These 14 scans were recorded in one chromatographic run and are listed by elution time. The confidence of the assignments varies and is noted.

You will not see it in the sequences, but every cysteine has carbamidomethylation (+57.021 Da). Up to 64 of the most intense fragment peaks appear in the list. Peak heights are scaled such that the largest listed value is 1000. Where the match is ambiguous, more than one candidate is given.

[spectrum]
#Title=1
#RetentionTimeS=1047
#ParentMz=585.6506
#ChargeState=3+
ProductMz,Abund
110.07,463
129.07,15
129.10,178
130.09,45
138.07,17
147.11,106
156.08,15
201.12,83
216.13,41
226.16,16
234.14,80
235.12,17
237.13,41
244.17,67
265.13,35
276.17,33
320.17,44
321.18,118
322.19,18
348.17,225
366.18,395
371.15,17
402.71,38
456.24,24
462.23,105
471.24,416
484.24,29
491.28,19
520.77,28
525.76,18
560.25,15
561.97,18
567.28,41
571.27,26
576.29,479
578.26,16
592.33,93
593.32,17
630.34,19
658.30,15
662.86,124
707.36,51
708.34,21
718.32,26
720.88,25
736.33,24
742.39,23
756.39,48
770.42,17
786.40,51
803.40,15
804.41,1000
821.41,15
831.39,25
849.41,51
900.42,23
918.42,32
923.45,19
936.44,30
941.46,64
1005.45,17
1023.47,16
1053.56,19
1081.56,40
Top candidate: AGSSKPEASRPLTTGAPK
Reliability: probable
Competing matches: none found
Modified residues: none | Precursor mass error: -1.3 ppm | Protein match: NADH dehydrogenase (Ubiquinone) flavoprotein 3 (Ndufv3, Q91WP8) | Position in protein: 185-202 | Taxon: Mus musculus | Measured neutral mass: 1753.930 Da
Identified fragments: {"y1-H2O": 129.10, "y13++": 662.86, "y1": 147.11, "y2": 244.17, "b16++": 756.39, "y1-NH3": 130.09, "b15++": 720.88, "y5-NH3": 456.24, "y17+++": 561.97, "y15++": 770.42, "y2-H2O": 226.16, "b2": 129.07}
Looks chimeric with: QVHPDTGISSK, 2+, precursor 584.80. Ions: y2 234.14, y3 321.18, y5 491.28, y6 592.33, y7 707.36, y8 804.41, y9 941.46

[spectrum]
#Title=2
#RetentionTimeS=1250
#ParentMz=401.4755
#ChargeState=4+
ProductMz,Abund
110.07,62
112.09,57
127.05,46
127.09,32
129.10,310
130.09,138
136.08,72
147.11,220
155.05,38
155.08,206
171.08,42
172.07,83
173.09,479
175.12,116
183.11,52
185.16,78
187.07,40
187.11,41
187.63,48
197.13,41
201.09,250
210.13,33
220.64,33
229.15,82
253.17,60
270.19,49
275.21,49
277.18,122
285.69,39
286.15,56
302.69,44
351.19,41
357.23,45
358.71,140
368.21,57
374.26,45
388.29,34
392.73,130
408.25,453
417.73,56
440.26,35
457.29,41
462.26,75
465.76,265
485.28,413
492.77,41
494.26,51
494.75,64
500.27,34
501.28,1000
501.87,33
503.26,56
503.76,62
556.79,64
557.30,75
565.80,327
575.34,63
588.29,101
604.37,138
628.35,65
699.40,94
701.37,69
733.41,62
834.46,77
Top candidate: IRSQIGNTESELKK
Reliability: secure
Competing matches: none found
Modified residues: none | Precursor mass error: -0.5 ppm | Measured neutral mass: 1601.873 Da
Identified fragments: {"b4": 485.28, "y1-H2O": 129.10, "y1": 147.11, "y1-NH3": 130.09, "y5": 604.37, "y7": 834.46, "y9-NH3++": 494.75, "y9++ 13C": 503.76, "y6": 733.41, "b2-NH3": 253.17, "imm. R-NH3": 112.09, "y7++": 417.73, "y9++": 503.26, "y9-H2O++": 494.26, "y2": 275.21, "b2": 270.19, "b3": 357.23, "y5++": 302.69, "y3": 388.29, "b9++": 500.27, "b2-NH3++": 127.09}

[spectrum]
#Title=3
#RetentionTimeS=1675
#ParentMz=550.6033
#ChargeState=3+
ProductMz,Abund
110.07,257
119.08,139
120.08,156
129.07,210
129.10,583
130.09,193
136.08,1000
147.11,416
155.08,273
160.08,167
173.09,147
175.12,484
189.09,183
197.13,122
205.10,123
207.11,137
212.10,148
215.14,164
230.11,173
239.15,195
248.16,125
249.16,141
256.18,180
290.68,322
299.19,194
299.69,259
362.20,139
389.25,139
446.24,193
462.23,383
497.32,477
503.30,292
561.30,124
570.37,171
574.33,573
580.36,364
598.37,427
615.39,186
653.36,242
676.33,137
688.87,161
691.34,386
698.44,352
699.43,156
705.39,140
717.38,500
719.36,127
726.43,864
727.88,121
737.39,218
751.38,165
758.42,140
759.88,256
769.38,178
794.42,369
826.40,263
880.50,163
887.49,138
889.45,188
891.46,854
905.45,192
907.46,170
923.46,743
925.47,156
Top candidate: MTESHLM[Oxidation]VTSQTLR
Reliability: probable
Competing matches: none found
Modified residues: oxidation on M7 | Precursor mass error: -1.9 ppm | Protein match: DCC-interacting protein 13-beta (Appl2, Q8K3G9) | Position in protein: 530-543 | Taxon: Mus musculus | Measured neutral mass: 1648.788 Da
Identified fragments: {"y1": 175.12, "imm. H": 110.07, "y13++": 759.88, "y13-NH3++": 751.38, "y6": 705.39, "y3": 389.25, "a2": 205.10}

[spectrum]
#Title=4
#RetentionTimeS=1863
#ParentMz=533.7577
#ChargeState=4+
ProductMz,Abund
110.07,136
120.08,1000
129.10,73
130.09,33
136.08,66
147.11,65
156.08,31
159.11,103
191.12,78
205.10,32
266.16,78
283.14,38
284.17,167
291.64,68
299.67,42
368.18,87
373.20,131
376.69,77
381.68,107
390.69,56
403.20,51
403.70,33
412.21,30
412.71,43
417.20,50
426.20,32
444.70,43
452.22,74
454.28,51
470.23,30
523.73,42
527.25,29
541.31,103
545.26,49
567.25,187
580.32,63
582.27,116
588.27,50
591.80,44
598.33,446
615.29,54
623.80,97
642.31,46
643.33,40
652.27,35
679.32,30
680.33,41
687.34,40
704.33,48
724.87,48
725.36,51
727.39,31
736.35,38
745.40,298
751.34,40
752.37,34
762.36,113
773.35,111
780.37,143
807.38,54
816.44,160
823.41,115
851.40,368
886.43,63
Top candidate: SVDKDPMLLSGTHVM[Oxidation]EGSGR
Reliability: probable
Competing matches: none found
Modified residues: oxidation on M15 | Precursor mass error: -1.0 ppm | Measured neutral mass: 2131.002 Da
Identified fragments: {"y11++": 567.25, "imm. H": 110.07, "b7": 773.35, "a2": 159.11, "y12++": 623.80, "b8": 886.43, "y12-NH3++": 615.29, "y6-CH4SO": 588.27, "b5": 545.26, "b6": 642.31, "y12-CH4SO++": 591.80, "y8++": 444.70, "y10++": 523.73, "y13++": 680.33, "y7": 751.34, "y7-CH4SO": 687.34, "y6": 652.27, "b5-H2O": 527.25}
Looks chimeric with: FYRDPTAFGSGIHK, 3+, precursor 532.60. Ions: y1 147.11, y2 284.17, y4 454.28, y5 541.31, b4 582.27, y6 598.33, b5 679.32, y7 745.40, b6 780.37, y8 816.44, b7 851.40

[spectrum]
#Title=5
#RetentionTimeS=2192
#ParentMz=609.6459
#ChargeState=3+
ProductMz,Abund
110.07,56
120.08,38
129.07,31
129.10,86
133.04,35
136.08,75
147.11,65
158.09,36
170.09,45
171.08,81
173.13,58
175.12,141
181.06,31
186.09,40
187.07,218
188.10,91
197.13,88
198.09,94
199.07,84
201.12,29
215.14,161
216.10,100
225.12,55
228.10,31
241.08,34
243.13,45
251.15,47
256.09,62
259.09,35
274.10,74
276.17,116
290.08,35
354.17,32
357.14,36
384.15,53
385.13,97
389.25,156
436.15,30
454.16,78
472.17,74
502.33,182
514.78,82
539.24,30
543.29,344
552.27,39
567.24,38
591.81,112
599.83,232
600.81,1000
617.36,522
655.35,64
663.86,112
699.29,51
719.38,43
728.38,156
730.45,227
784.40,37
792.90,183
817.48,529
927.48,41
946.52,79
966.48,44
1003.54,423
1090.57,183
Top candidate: ELEEQLGPVAEETRAR
Reliability: probable
Competing matches: none found
Modified residues: none | Precursor mass error: -0.6 ppm | Protein match: Apolipoprotein E (Apoe, P08226) | Position in protein: 87-102 | Taxon: Mus musculus | Measured neutral mass: 1825.916 Da
Identified fragments: {"y10++": 543.29, "y11++": 599.83, "y14++": 792.90, "a2": 215.14, "y13++": 728.38, "y1": 175.12, "y12++": 663.86, "y9++": 514.78, "y12-NH3++": 655.35, "b2-H2O": 225.12, "b2": 243.13, "y13-H2O++": 719.38, "y1-NH3": 158.09, "b3-H2O": 354.17}
Looks chimeric with: QSGESIDIITR, 2+, precursor 609.82. Ions: b2 216.10, y2 276.17, y3 389.25, y4 502.33, y5 617.36, y6 730.45, y7 817.48, y8 946.52, y9 1003.54, y10 1090.57

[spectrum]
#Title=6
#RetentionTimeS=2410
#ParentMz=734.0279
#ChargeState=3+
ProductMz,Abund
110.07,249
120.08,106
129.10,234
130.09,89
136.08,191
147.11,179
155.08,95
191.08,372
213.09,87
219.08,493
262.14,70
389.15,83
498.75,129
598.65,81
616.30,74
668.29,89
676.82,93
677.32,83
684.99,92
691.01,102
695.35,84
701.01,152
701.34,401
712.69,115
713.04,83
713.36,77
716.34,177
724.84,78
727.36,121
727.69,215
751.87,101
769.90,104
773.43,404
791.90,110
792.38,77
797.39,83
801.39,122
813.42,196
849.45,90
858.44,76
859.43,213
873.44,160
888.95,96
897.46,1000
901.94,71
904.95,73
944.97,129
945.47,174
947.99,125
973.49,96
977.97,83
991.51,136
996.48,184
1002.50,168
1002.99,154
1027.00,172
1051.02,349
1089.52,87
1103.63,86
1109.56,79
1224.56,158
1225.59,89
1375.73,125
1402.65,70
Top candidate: M[Oxidation]ASTPASYGNTTTKPMGLLSR
Reliability: probable
Competing matches: none found
Modified residues: oxidation on M1 | Precursor mass error: -2.1 ppm | Protein match: Sec1 family domain-containing protein 1 (Scfd1, Q8BRF7) | Position in protein: 499-519 | Taxon: Mus musculus | Measured neutral mass: 2199.062 Da
Identified fragments: {"y17++": 897.46, "b2": 219.08, "y7": 773.43, "a2": 191.08, "y15++": 813.42, "imm. Y": 136.08, "y19++": 991.51, "y18++": 947.99, "y13": 1375.73, "y14++": 769.90, "y17-NH3++": 888.95, "b2-CH4SO": 155.08, "y10": 1103.63, "b4-H2O": 389.15}

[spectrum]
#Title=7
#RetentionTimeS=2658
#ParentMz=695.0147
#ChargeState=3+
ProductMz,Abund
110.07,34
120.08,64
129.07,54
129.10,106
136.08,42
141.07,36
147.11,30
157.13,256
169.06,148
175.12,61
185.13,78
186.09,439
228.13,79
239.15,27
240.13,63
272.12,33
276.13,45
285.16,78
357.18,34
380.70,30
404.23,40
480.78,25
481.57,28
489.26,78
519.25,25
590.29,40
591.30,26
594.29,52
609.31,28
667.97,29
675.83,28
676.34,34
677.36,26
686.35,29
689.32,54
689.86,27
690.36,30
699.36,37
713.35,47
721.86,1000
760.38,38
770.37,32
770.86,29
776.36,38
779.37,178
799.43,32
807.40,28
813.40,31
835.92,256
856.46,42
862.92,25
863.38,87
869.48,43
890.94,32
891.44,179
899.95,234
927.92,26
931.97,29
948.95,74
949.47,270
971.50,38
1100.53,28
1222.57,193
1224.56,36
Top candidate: GQVQLDPQTLQDRDWQR
Reliability: secure
Competing matches: none found
Modified residues: none | Precursor mass error: -1.0 ppm | Protein match: Breakpoint cluster region protein (Bcr, Q6PAJ1) | Position in protein: 1000-1016 | Taxon: Mus musculus | Measured neutral mass: 2082.022 Da
Identified fragments: {"y11++": 721.86, "b2": 186.09, "y15++": 949.47, "y13++": 835.92, "y14++": 899.95, "y14-NH3++": 891.44, "y12++": 779.37, "b2-NH3": 169.06, "int(QV)": 228.13, "y3": 489.26, "b3": 285.16, "y1": 175.12, "y11-NH3++": 713.35, "y5": 760.38, "int(QLD)": 357.18, "y12-H2O++": 770.37, "b15++": 890.94, "y5++": 380.70, "y12-NH3++": 770.86, "y9++": 609.31}

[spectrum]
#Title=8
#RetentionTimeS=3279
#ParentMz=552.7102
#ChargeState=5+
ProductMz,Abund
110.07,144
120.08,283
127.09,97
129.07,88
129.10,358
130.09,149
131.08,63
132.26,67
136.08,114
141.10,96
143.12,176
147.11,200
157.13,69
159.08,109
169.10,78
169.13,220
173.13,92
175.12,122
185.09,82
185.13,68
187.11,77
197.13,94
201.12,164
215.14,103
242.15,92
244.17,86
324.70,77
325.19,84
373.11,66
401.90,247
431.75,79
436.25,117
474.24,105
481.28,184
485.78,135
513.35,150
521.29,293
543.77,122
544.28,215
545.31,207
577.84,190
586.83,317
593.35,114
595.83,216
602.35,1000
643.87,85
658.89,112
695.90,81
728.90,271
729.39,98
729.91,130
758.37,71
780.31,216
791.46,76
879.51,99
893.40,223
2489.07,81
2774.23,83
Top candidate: RAVLAHVDVQTLSSQLAVTVGPGERR
Reliability: probable
Competing matches: none found
Modified residues: none | Precursor mass error: -2.0 ppm | Measured neutral mass: 2758.515 Da
Identified fragments: {"b11-H2O++": 586.83, "y10++": 521.29, "y14++": 728.90, "b11++": 595.83, "b10++": 545.31, "y11++": 577.84, "b9++": 481.28, "imm. H": 110.07, "y9++": 485.78, "y1": 175.12, "y8++": 436.25, "b12-NH3++": 643.87, "b13++": 695.90, "b8++": 431.75, "b6++": 324.70}

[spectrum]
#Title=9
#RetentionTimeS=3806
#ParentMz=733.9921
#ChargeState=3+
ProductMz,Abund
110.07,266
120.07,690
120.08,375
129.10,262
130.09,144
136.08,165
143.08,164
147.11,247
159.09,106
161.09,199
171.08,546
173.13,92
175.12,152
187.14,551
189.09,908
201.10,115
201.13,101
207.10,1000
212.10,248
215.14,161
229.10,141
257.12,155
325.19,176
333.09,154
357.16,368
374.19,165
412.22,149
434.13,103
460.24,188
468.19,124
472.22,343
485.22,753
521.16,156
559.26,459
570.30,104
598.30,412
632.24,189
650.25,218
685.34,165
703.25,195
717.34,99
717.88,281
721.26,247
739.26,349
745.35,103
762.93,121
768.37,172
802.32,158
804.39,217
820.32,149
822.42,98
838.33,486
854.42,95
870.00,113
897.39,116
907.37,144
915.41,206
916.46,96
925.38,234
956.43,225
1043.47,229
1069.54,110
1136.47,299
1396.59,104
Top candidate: STGCDFAVSPNLM[Oxidation]PMQQIST
Reliability: probable
Competing matches: none found
Modified residues: oxidation on M13 | Precursor mass error: -4.6 ppm | Protein match: Succinyl-CoA:3-ketoacid coenzyme A transferase 1, mitochondrial (Oxct1, Q9D0K2) | Position in protein: 501-520 | Taxon: Mus musculus | Measured neutral mass: 2198.954 Da
Identified fragments: {"y2": 207.10, "b2": 189.09, "int(PMQQ)": 485.22, "y1": 120.07, "b2-H2O": 171.08, "b8": 838.33, "int(PMQQI)": 598.30, "imm. F": 120.08, "int(PMQ)": 357.16, "b7": 739.26, "int(PNLM[Oxidation])": 472.22, "b11": 1136.47, "b7-H2O": 721.26, "b9": 925.38, "y7": 804.39, "a2": 161.09, "int(PNL)": 325.19, "int(PMQQIS)": 685.34, "b5": 521.16, "int(GCD)": 333.09, "b8-H2O": 820.32, "int(SPNL)": 412.22, "b9-H2O": 907.37, "b13": 1396.59, "int(TGCD)": 434.13}

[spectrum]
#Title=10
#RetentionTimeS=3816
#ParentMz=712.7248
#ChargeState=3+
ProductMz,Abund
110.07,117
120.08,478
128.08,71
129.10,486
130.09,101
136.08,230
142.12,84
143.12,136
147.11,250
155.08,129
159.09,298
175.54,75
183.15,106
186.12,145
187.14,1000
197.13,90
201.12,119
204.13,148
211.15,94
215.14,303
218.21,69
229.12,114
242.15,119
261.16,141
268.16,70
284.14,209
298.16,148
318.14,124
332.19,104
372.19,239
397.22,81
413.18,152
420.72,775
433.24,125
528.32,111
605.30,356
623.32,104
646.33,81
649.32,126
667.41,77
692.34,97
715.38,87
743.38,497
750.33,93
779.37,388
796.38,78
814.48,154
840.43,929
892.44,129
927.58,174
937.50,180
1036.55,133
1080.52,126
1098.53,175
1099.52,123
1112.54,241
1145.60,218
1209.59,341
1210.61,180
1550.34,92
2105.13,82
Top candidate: GKTPGIIFIPGYLSNM[Oxidation]NGIK
Reliability: probable
Competing matches: none found
Modified residues: oxidation on M16 | Precursor mass error: +3.6 ppm | Protein match: Palmitoyl-protein thioesterase ABHD10, mitochondrial (Abhd10, Q6PE15) | Position in protein: 64-83 | Taxon: Mus musculus | Measured neutral mass: 2135.153 Da
Identified fragments: {"y1-H2O": 129.10, "imm. F": 120.08, "y7": 779.37, "y11++": 605.30, "y11": 1209.59, "y1": 147.11, "y10": 1112.54, "imm. Y": 136.08, "b8": 814.48, "b2": 186.12, "int(PGY)": 318.14, "y1-NH3": 130.09, "y6": 692.34, "b7": 667.41, "int(PGI)": 268.16}

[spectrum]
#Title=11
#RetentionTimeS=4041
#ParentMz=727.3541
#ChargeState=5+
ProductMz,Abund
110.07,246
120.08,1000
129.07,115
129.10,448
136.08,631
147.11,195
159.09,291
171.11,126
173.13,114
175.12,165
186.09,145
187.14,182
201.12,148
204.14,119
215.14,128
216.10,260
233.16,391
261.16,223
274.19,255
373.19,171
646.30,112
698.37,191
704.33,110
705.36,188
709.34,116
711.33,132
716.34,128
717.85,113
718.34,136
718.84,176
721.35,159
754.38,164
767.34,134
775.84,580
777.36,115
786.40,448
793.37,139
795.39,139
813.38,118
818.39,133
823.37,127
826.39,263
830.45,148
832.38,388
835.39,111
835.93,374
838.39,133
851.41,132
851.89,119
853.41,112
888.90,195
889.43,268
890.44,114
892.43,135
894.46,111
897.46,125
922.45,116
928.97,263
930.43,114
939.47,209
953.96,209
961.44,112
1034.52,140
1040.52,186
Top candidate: EQHQFHRDVEDEILWVTERLPM[Oxidation]ASSLEHGK
Reliability: uncertain
Competing matches: none found
Measured neutral mass: 3631.734 Da
Identified fragments: {"imm. F": 120.08, "b12++": 775.84, "y1-H2O": 129.10, "y14++": 786.40, "b13++": 832.38, "y15++": 835.93, "imm. W": 159.09, "y16++": 928.97, "imm. H": 110.07, "y1": 147.11, "b13-H2O++": 823.37, "y2": 204.14}

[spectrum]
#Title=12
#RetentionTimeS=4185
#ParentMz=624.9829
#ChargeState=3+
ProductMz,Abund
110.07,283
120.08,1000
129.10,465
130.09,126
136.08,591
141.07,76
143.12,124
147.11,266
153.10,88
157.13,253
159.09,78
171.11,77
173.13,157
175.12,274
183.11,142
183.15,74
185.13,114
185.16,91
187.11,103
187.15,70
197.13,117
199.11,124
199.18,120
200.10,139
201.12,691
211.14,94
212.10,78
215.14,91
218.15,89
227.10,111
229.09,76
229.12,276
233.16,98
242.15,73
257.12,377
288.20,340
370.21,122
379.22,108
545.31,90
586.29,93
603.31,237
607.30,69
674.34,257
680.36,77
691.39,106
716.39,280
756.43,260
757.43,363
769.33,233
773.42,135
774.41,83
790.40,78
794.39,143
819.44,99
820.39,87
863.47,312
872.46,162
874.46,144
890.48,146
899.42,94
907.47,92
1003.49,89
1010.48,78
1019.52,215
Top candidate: NPETPTELQFIEADLR
Reliability: probable
Competing matches: none found
Modified residues: none | Precursor mass error: +0.2 ppm | Protein match: Nesprin-1 (Syne1, Q6ZWR6) | Position in protein: 2265-2280 | Taxon: Mus musculus | Measured neutral mass: 1871.927 Da
Identified fragments: {"imm. F": 120.08, "y2": 288.20, "y7": 863.47, "y6": 716.39, "y4-NH3++": 229.12, "y1": 175.12, "y5": 603.31, "b7": 769.33, "y5-NH3": 586.29, "b9": 1010.48, "b2": 212.10}

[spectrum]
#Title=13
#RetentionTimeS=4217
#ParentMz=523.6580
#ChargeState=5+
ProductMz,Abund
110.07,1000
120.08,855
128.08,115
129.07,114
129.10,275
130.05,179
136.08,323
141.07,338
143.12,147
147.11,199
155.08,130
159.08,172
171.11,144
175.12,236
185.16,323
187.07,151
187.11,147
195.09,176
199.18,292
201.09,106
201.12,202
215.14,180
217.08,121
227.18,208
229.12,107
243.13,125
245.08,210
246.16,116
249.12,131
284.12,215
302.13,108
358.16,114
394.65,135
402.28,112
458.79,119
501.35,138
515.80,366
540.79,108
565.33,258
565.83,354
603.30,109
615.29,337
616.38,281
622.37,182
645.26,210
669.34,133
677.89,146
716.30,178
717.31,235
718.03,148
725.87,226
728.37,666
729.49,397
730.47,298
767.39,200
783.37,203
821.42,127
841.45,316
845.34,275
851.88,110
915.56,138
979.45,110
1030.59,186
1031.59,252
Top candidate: ADEFFFDRHPGVFAHILNYYR
Reliability: probable
Competing matches: none found
Modified residues: none | Precursor mass error: -0.7 ppm | Measured neutral mass: 2613.254 Da
Identified fragments: {"imm. H": 110.07, "imm. F": 120.08, "y5": 728.37, "y4": 615.29, "imm. Y": 136.08, "y6": 841.45, "y1": 175.12, "b13++": 783.37, "a2": 159.08, "b2": 187.07, "y17+++": 718.03}
Looks chimeric with: GHYTEGAELVDSVLDVVRK, 4+, precursor 522.52. Ions: y1 147.11, b2 195.09, y3 402.28, y4 501.35, b6 645.26, b7 716.30, b8 845.34, y8 915.56, y9 1030.59

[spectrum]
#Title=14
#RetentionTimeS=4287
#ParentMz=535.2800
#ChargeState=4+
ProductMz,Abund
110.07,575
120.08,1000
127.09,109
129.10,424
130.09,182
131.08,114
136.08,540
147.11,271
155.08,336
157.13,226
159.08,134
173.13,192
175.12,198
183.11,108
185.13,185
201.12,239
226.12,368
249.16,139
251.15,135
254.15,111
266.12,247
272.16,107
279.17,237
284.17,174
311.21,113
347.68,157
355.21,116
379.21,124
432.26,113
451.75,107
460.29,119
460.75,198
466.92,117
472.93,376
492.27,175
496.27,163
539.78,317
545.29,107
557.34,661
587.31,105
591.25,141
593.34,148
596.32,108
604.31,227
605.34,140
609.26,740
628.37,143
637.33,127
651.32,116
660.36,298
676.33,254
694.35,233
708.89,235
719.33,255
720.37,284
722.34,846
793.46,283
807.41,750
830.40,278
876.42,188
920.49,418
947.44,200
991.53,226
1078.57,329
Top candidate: QYLARFLEGLALDM[Oxidation]GTAPR
Reliability: uncertain
Competing matches: none found
Measured neutral mass: 2137.091 Da
Identified fragments: {"imm. F": 120.08, "imm. Y": 136.08, "b9": 1078.57, "b9++": 539.78, "y9": 947.44, "y1": 175.12, "y8": 876.42, "b10++": 596.32, "b10-H2O++": 587.31}
Looks chimeric with: LHFFMPGFAPLTAR, 3+, precursor 535.62. Ions: b2 251.15, y4 460.29, b4 545.29, y5 557.34, y6 628.37, b7 830.40

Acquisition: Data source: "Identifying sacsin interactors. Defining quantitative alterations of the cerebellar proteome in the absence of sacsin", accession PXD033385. The study's record names Homo sapiens and Mus musculus. The proteins were cleaved with trypsin. The data were collected using HCD fragmentation.